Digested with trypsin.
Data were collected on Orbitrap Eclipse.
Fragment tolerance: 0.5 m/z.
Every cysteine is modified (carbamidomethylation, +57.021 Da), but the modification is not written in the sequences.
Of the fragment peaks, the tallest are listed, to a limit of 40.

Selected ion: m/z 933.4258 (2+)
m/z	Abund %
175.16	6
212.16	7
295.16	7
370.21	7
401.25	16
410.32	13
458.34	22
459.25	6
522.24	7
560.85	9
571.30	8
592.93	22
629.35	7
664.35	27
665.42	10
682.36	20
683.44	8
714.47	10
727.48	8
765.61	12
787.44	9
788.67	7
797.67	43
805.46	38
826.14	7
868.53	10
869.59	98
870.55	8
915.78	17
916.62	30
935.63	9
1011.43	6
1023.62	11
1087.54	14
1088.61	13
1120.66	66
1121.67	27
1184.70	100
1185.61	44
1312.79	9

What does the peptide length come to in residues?
18 amino acid residues.

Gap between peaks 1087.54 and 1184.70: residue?
The spacing of 97.16 matches proline (P), whose residue mass is 97.05.

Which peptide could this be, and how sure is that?
TGGGPPSQPPEM(+15.99)QQPADR
Reliability: 99%

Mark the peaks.
175.16  y1
458.34  y4
714.47  y6
1087.54  y9
1184.70  y10
592.93  y10²⁺
1312.79  y11
797.67  y14²⁺
826.14  y15²⁺
370.21  b5
682.36  b8
664.35  b8-H2O
459.25  y4 isotope
683.44  b8 isotope
1185.61  y10 isotope

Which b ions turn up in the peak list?
b5 and b8.